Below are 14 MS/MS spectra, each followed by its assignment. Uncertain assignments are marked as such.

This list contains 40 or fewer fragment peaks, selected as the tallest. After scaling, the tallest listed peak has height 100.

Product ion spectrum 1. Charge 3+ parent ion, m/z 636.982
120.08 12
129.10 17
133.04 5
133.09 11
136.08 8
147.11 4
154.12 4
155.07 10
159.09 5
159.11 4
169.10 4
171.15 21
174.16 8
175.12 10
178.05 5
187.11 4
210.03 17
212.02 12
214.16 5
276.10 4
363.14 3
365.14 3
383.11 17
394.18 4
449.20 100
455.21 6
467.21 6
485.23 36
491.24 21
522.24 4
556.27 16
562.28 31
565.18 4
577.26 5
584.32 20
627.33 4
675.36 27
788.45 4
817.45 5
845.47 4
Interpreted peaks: y1 (147.11), y5 (562.28), y6 (675.36), y1-H2O (129.10), y2-NH3 (187.11), Imm-F (120.08), Imm-W (159.09)
Best candidate: VFIWNNMGSQGIQETGK
Reliability: weak, 60%

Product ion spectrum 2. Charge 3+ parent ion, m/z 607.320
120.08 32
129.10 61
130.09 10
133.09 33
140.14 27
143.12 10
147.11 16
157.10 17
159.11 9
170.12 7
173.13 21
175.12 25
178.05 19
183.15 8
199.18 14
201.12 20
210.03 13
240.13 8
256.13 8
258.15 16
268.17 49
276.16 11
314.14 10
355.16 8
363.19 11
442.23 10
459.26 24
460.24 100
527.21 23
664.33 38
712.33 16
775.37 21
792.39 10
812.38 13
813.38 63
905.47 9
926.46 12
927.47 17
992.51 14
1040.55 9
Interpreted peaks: y1 (147.11), y2 (276.16), y3 (363.19), y4 (460.24), y6 (664.33), y7 (792.39), y8 (905.47), y9 (992.51), b2 (157.10), y1-NH3 (130.09), y2-H2O (258.15), y4-H2O (442.23), y7-NH3 (775.37), a2 (129.10), IS-CO internal (173.13), IS internal (201.12), PSE internal (314.14), Imm-F (120.08)
Best candidate: GVISSVDGISLQGFPSEK
Reliability: very strong, 99%

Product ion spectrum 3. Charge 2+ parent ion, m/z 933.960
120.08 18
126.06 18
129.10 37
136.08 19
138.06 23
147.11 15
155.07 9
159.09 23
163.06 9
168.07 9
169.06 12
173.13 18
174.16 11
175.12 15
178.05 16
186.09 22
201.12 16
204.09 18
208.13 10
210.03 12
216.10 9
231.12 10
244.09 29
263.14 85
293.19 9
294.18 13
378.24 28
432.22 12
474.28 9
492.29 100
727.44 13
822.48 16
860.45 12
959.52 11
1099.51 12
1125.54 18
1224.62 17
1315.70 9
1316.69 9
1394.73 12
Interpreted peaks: y1 (147.11), y2 (294.18), y4 (492.29), y11 (1125.54), y12 (1224.62), y14 (1394.73), b2 (186.09), y1-H2O (129.10), y4-H2O (474.28), b2-NH3 (169.06), SAG internal (216.10), Imm-F (120.08)
Best candidate: GQESAGIVTSDGSSVPTFK
Reliability: strong, 90%

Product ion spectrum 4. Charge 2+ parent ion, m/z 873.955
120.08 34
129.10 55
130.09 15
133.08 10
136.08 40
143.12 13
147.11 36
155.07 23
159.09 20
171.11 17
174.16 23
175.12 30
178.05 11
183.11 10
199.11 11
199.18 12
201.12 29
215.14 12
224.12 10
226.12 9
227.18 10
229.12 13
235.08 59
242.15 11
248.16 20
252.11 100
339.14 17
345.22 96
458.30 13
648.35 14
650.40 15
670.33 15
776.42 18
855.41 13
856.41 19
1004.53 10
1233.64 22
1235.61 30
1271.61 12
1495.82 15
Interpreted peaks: y1 (147.11), y2 (248.16), y3 (345.22), y4 (458.30), y14 (1495.82), b2 (252.11), b3 (339.14), y1-H2O (129.10), y1-NH3 (130.09), b2-NH3 (235.08), b8-H2O (856.41), b12-H2O (1271.61), a2 (224.12), PT-CO internal (171.11), SL-H2O internal (183.11), PT internal (199.11), SL internal (201.12), LT internal (215.14), Imm-F (120.08)
Best candidate: NHSTSFSLSNLTLPTK
Reliability: strong, 90%

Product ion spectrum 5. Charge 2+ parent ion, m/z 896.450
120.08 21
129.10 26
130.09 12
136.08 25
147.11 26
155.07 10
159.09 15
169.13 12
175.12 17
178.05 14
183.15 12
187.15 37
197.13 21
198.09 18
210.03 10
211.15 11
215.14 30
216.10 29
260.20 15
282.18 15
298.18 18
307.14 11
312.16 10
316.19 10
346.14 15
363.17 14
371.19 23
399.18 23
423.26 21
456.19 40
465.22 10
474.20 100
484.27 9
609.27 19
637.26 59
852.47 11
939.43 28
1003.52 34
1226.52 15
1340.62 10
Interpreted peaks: y1 (147.11), y2 (307.14), y4 (465.22), y8 (939.43), b4 (399.18), b9 (852.47), y1-H2O (129.10), y1-NH3 (130.09), a4 (371.19), Imm-F (120.08), Imm-Y (136.08)
Best candidate: GFGHIGIAVPDVYSAC(+57.02)K via the M+1 peak
Reliability: moderate, 80%

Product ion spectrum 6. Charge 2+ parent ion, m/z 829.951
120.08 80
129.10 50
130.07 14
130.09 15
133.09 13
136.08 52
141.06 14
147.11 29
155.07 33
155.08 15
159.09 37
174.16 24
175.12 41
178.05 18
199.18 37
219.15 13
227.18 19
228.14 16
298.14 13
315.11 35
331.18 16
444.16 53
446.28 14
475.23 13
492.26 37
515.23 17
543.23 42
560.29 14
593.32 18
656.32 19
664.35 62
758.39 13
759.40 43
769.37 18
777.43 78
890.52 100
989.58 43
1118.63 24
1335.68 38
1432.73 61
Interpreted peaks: y1 (175.12), y4 (492.26), y6 (664.35), y7 (777.43), y8 (890.52), y9 (989.58), y10 (1118.63), y12 (1335.68), y13 (1432.73), b2 (227.18), y4-NH3 (475.23), a2 (199.18), PG internal (155.08), PGC(+57.02) internal (315.11), PGC(+57.02)E internal (444.16), PGC(+57.02)EV internal (543.23), Imm-Y (136.08)
Best candidate: LIPGC(+57.02)EVILATPYGR
Reliability: very strong, 99%

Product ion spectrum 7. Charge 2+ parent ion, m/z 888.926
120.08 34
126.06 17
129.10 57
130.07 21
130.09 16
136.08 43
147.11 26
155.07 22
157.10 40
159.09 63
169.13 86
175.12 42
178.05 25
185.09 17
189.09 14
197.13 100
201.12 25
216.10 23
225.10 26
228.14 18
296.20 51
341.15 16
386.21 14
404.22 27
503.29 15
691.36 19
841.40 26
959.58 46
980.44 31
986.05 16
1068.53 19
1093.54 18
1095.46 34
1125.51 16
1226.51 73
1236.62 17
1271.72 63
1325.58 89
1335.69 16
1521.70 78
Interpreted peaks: y1 (147.11), y3 (404.22), y4 (503.29), y6 (691.36), y8 (980.44), y9 (1095.46), y10 (1226.51), y11 (1325.58), y13 (1521.70), b2 (157.10), y1-NH3 (130.09), y3-H2O (386.21), a2 (129.10), VVP internal (296.20)
Best candidate: GVVPVVMDC(+57.02)ESTVQEK
Reliability: very strong, 99%

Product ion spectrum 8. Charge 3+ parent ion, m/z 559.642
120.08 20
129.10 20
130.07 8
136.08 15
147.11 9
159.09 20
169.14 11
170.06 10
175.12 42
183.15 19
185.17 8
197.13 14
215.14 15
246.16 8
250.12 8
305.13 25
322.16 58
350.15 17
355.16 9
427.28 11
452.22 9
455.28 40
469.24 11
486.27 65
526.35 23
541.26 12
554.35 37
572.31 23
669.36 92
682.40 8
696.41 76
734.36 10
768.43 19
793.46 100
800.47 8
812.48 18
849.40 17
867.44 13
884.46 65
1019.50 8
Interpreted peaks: y1 (175.12), y4 (486.27), y6 (696.41), y7 (793.46), b4 (455.28), b5 (554.35), b6 (682.40), b8 (884.46), y4-NH3 (469.24), b8-NH3 (867.44), a4 (427.28), a5 (526.35), PV-CO internal (169.14), PV internal (197.13)
Best candidate: RQGIVQSDPPIPVDR
Reliability: very strong, 99%

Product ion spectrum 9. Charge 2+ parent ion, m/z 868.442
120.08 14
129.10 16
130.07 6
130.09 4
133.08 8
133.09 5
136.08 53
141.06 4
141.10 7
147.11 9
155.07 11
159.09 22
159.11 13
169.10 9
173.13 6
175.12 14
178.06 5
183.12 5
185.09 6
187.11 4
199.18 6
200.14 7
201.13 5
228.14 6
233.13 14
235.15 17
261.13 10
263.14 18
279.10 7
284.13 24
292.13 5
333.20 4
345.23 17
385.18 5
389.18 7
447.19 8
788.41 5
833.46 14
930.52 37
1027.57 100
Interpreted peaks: y1 (175.12), y3 (345.23), y7 (833.46), y8 (930.52), y9 (1027.57), b2 (263.14), a2 (235.15), PA-CO internal (141.10), PA internal (169.10), YP-CO internal (233.13), YP internal (261.13), PAD internal (284.13), YPAD internal (447.19), Imm-Y (136.08)
Best candidate: VYYPADPPPYIDGIR
Reliability: strong, 90%

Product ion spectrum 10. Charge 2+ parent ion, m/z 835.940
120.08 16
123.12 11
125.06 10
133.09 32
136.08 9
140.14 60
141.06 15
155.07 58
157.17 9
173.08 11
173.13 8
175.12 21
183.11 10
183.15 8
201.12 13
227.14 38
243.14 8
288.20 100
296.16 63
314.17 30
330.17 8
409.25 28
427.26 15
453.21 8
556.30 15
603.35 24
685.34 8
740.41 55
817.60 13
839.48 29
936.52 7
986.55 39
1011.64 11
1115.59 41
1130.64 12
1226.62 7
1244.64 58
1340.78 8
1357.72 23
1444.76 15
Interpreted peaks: y1 (175.12), y2 (288.20), y5 (603.35), y6 (740.41), y7 (839.48), y8 (986.55), y9 (1115.59), y10 (1244.64), y11 (1357.72), y12 (1444.76), b2 (227.14), b3 (314.17), b4 (427.26), b5 (556.30), b6 (685.34), y10-H2O (1226.62), b3-H2O (296.16), b4-H2O (409.25), LS-CO internal (173.13), LS-H2O internal (183.11), LS internal (201.12), LE internal (243.14), SLE internal (330.17), HSLD internal (453.21), Imm-F (120.08)
Best candidate: (+42.01)-ALSLEEFVHSLDLR
Reliability: very strong, 99%

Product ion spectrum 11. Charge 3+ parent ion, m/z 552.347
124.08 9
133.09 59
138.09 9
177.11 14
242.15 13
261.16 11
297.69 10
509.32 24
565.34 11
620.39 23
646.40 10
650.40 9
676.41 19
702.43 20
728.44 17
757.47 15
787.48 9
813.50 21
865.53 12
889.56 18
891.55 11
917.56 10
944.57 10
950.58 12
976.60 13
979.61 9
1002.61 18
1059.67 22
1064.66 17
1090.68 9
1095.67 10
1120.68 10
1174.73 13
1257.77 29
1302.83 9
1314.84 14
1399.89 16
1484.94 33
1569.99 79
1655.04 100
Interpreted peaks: y14 (1484.94)
Best candidate: AVVGEKILSGVIRSVK
Reliability: weak, 60%

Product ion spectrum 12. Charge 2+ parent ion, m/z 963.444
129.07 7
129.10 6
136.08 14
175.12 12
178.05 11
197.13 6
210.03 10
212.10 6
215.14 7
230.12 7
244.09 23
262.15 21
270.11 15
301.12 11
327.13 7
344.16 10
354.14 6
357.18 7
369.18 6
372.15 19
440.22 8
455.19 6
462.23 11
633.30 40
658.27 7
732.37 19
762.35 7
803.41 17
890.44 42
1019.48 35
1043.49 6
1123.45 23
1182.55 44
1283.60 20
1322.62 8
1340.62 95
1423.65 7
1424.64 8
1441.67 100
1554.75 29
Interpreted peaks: y1 (175.12), b8 (1019.48), b9 (1182.55), Imm-Y (136.08)
Best candidate: TSHC(+57.02)YRITYRHM(+15.99)ER
Reliability: weak, 60%

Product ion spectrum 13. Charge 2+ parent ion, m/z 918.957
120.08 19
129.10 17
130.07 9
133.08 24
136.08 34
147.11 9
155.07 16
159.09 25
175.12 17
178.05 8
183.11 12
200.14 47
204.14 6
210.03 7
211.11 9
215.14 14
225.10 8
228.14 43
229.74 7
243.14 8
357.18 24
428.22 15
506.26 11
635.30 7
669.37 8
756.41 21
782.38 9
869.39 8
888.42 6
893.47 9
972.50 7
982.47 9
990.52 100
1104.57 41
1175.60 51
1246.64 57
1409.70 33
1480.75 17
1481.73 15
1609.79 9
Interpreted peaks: y1 (175.12), y5 (669.37), y6 (756.41), y7 (893.47), y8 (990.52), y9 (1104.57), y10 (1175.60), y11 (1246.64), y12 (1409.70), y13 (1480.75), y14 (1609.79), b2 (228.14), b3 (357.18), b4 (428.22), b2-NH3 (211.11), a2 (200.14), LE-CO internal (215.14), HS internal (225.10), LE internal (243.14), Imm-F (120.08), Imm-Y (136.08)
Best candidate: NLEAYAANPHSFVFTR
Reliability: very strong, 99%

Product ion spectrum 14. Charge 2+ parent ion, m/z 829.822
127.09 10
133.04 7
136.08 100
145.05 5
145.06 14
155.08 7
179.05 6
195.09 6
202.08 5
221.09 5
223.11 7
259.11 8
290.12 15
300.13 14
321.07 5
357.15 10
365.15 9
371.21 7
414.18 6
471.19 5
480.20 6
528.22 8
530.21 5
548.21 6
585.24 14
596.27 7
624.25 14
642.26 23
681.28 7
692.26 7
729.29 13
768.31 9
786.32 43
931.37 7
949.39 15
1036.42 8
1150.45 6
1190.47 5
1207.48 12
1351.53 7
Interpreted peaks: y13++ (729.29), y15++ (786.32), b2 (145.06), b3 (202.08), y9-H2O++ (548.21)
Best candidate: SGGSGAEETSTM(+15.99)EEDR
Reliability: weak, 60%

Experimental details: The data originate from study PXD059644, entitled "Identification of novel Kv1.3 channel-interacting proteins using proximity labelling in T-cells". In terms of species, the sample is from Homo sapiens. Digestion was done with trypsin. The instrument was Q Exactive. Fragment m/z values are singly charged equivalents where a charge could be assigned, and as recorded otherwise.